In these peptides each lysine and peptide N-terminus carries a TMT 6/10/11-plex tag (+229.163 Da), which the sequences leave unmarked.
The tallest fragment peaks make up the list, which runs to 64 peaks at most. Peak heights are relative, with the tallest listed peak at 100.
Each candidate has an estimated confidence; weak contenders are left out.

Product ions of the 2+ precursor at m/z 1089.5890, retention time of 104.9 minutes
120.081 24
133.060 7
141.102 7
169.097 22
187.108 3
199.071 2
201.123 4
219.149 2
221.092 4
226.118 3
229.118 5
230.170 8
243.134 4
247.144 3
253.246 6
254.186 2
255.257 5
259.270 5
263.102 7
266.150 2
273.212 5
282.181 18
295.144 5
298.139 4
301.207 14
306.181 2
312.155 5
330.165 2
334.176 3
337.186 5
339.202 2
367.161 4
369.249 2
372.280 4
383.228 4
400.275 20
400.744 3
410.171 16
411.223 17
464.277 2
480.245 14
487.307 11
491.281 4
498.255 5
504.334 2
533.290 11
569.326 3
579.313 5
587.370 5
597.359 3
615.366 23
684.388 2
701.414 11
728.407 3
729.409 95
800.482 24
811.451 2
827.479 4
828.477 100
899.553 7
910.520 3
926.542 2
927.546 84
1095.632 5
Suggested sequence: AVSQNVVPALESVFFDLN
ID confidence: almost certain
Modified residues: only the fixed ones | Molecular formula: C97[13C]4H157N22[15N]O30 | Theoretical neutral mass: 2177.1571 Da | Mass error: +2.9 ppm | Explained intensity: 84% | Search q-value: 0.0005 | Measured neutral mass: 2177.163 Da | Termini: one end was not made by the enzyme
Identified fragments: 120.081 is Imm-F | 133.060 is y1 | 141.102 is internal PA-28 | 169.097 is internal PA | 187.108 is internal VS | 219.149 is internal VF-28 | 229.118 is y2-17 | 230.170 is tag ion | 243.134 is internal LE | 247.144 is internal VF | 263.102 is internal FD | 273.212 is a1 | 282.181 is internal PAL | 295.144 is internal FF | 301.207 is b1 | 312.155 is internal LES-18 | 330.165 is internal LES | 334.176 is internal SVF | 372.280 is a2 | 400.275 is b2 | 410.171 is internal FFD | 411.223 is internal PALE | 487.307 is b3 | 498.255 is internal PALES | 587.370 is a4 | 597.359 is b4-18 | 615.366 is b4 | 701.414 is a5 | 729.409 is b5 | 800.482 is a6 | 811.451 is b6-17 | 828.477 is b6 | 899.553 is a7 | 910.520 is b7-17 | 927.546 is b7 | 1095.632 is b9

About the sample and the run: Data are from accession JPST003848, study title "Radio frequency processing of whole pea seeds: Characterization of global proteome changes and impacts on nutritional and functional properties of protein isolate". This one is from Lathyrus oleraceus subsp. oleraceus. Experimental condition: material: seed protein isolate. Enzymatic digestion was performed using trypsin. Acquisition was done on Q Exactive.